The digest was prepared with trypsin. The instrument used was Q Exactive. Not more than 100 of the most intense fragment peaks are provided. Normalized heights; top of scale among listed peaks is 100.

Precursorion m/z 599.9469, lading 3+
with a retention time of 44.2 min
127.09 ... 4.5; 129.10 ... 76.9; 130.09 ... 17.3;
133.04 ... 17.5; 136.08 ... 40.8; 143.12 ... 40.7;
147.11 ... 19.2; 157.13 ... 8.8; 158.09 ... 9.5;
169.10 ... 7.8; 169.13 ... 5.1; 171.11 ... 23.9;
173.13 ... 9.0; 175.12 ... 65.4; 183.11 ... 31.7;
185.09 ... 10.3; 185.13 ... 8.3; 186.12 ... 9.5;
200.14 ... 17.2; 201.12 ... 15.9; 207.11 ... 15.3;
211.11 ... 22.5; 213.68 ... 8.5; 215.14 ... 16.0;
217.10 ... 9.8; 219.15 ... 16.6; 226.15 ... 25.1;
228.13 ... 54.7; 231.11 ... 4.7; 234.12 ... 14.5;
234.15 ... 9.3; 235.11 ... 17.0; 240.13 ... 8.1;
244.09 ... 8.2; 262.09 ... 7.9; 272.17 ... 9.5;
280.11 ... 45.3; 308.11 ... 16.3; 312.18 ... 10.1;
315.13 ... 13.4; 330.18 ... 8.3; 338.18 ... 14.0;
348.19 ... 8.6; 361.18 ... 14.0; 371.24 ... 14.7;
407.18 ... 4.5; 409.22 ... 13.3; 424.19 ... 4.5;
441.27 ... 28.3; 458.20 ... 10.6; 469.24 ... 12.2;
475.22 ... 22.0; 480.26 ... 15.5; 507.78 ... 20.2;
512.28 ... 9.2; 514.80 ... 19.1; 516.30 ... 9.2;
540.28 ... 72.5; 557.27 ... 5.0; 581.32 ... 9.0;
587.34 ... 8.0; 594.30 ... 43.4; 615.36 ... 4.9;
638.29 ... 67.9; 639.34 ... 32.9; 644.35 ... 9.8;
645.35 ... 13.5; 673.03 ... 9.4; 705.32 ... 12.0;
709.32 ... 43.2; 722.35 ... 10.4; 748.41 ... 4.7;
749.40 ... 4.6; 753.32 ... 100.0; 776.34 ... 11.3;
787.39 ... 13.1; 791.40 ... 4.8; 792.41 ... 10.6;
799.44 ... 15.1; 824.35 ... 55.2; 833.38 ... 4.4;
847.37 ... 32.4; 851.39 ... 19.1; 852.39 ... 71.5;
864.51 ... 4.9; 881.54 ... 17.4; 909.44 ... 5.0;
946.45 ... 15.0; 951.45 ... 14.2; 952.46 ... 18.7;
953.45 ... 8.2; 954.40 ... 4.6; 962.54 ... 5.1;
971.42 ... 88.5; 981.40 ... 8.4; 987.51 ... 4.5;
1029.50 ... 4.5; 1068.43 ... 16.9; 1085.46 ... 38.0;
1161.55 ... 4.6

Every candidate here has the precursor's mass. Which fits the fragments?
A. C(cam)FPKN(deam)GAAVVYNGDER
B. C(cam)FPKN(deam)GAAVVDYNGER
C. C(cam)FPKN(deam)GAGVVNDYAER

Answer: B, C(cam)FPKN(deam)GAAVVDYNGER.

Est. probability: 90%
Annotation: 133.04 [a_1], 136.08 [imm. Y], 158.09 [y_1-NH3], 175.12 [y_1], 244.09 [int N(deam)GA], 280.11 [a_2], 308.11 [b_2], 315.13 [int N(deam)GAA], 361.18 [y_3], 424.19 [b_8 2+], 458.20 [y_4-NH3], 469.24 [int PKN(deam)GA], 475.22 [y_4], 540.28 [int PKN(deam)GAA], 638.29 [y_5], 753.32 [y_6], 776.34 [b_7], 847.37 [b_8], 852.39 [y_7], 946.45 [b_9], 951.45 [y_8]